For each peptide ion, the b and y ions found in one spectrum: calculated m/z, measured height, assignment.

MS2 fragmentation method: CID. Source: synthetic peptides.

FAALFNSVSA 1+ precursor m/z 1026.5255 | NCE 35
403.234:61 = b4; 477.230:49 = y5; 550.302:61 = b5; 624.299:85 = y6; 664.345:37 = b6; 737.383:122 = y7; 751.377:146 = b7; 808.420:97 = y8; 850.446:999 = b8; 879.457:24 = y9;
937.478:268 = b9

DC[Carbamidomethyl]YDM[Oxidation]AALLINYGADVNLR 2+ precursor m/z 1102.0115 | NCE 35
402.246:70 = y3; 501.314:100 = y4; 567.799:10 = y10^2; 616.341:110 = y5; 680.883:10 = y12^2; 687.378:70 = y6; 701.191:30 = b5; 716.401:10 = y13^2; 744.400:330 = y7; 772.228:70 = b6;
825.438:50 = y15^2; 843.265:120 = b7; 907.463:270 = y8; 956.349:280 = b8; 964.483:30 = y17^2; 1021.506:999 = y9; 1069.433:519 = b9; 1134.590:539 = y10; 1182.517:430 = b10; 1247.674:549 = y11;
1296.560:70 = b11; 1360.758:270 = y12; 1431.795:170 = y13; 1459.623:210 = b12; 1502.833:60 = y14; 1516.645:30 = b13; 1587.682:90 = b14; 1702.709:20 = b15; 1764.895:30 = y16; 1801.777:80 = b16;
1915.820:30 = b17

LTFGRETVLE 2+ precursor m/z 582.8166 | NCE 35
215.139:70 = b2; 261.145:480 = y2; 360.213:40 = y3; 402.217:20 = y7^2; 452.748:210 = b8^2; 461.261:20 = y4; 475.751:330 = y8^2; 509.290:529 = b9^2; 526.275:60 = y9^2; 575.330:40 = b5;
704.373:50 = b6; 746.404:10 = y6; 803.426:140 = y7; 805.420:120 = b7; 904.489:999 = b8; 950.494:280 = y8; 1017.573:410 = b9

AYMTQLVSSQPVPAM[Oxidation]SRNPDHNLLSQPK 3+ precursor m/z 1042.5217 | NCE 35
459.256:20 = y4; 467.196:20 = b4; 468.767:10 = y8^2; 595.254:20 = b5; 708.339:90 = b6; 709.879:30 = y12^2; 753.395:40 = y13^2; 799.467:20 = y7; 807.407:90 = b7; 826.912:20 = y14^2;
862.431:20 = y15^2; 894.439:50 = b8; 910.957:749 = y16^2; 936.526:110 = y8; 960.491:30 = y17^2; 981.471:30 = b9; 989.480:20 = b18^2; 1009.018:999 = y18^2; 1073.047:40 = y19^2; 1109.530:60 = b10;
1116.563:300 = y20^2; 1148.606:30 = y10; 1160.079:929 = y21^2; 1209.613:569 = y22^2; 1262.649:10 = y11; 1266.155:290 = y23^2; 1277.613:20 = b23^2; 1305.651:60 = b12; 1330.185:80 = y24^2; 1334.155:30 = b24^2;
1377.671:20 = b25^2; 1380.708:90 = y25^2; 1441.700:80 = b26^2; 1446.229:20 = y26^2

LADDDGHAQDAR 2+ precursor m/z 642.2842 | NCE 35
246.156:450 = y2; 361.183:60 = y3; 435.197:60 = y8^2; 462.196:10 = b9^2; 489.242:80 = y4; 492.710:210 = y9^2; 530.209:50 = b5; 550.224:999 = y10^2; 555.228:30 = b11^2; 560.279:180 = y5;
585.742:110 = y11^2; 697.338:90 = y6; 724.290:80 = b7; 754.359:150 = y7; 795.327:100 = b8; 869.386:180 = y8; 923.385:20 = b9; 984.413:30 = y9; 1038.412:460 = b10; 1099.440:90 = y10;
1109.449:30 = b11

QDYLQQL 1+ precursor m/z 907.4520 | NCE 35
388.219:60 = y3; 407.156:40 = b3; 501.303:30 = y4; 520.240:80 = b4; 648.299:250 = b5; 664.366:40 = y5; 776.357:999 = b6; 779.393:20 = y6

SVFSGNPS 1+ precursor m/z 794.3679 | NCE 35
317.146:30 = y3; 334.176:30 = b3; 374.167:10 = y4; 421.208:30 = b4; 461.199:100 = y5; 478.230:20 = b5; 592.273:999 = b6; 608.267:430 = y6; 689.325:60 = b7

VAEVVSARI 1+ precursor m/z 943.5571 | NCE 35
288.203:10 = y2; 300.155:120 = b3; 359.240:30 = y3; 399.224:220 = b4; 446.272:30 = y4; 498.292:80 = b5; 545.341:30 = y5; 585.324:20 = b6; 644.409:999 = y6; 656.361:40 = b7;
773.452:50 = y7; 812.462:529 = b8; 844.489:20 = y8

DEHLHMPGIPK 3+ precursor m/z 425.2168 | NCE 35
147.113:39 = y1; 244.166:143 = y2; 245.077:65 = b2; 256.166:454 = y5^2; 316.643:246 = b5^2; 321.686:130 = y6^2; 357.250:26 = y3; 382.136:700 = b3; 390.215:117 = y7^2; 414.271:143 = y4;
446.757:156 = y8^2; 459.200:52 = b8^2; 495.220:39 = b4; 511.324:999 = y5; 515.287:195 = y9^2; 515.742:363 = b9^2; 564.269:117 = b10^2; 579.808:13 = y10^2; 632.279:519 = b5; 642.364:78 = y6;
763.319:182 = b6; 779.423:13 = y7; 917.393:13 = b8; 1030.477:26 = b9

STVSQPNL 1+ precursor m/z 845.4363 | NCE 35
246.145:10 = y2; 288.155:40 = b3; 343.198:999 = y3; 375.187:80 = b4; 471.256:70 = y4; 503.246:559 = b5; 558.288:140 = y5; 600.299:60 = b6; 657.357:80 = y6; 714.342:90 = b7

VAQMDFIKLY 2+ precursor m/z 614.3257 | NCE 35
182.081:244 = y1; 295.165:436 = y2; 299.171:128 = b3; 342.210:32 = y5^2; 399.723:21 = y6^2; 423.260:542 = y3; 430.212:85 = b4; 465.244:64 = y7^2; 467.247:287 = b8^2; 523.789:999 = b9^2;
529.273:287 = y8^2; 536.344:425 = y4; 545.239:287 = b5; 564.792:117 = y9^2; 683.413:128 = y5; 692.307:96 = b6; 798.440:223 = y6; 805.391:478 = b7; 929.480:170 = y7; 933.486:510 = b8;
1046.570:691 = b9; 1057.539:42 = y8; 1128.576:21 = y9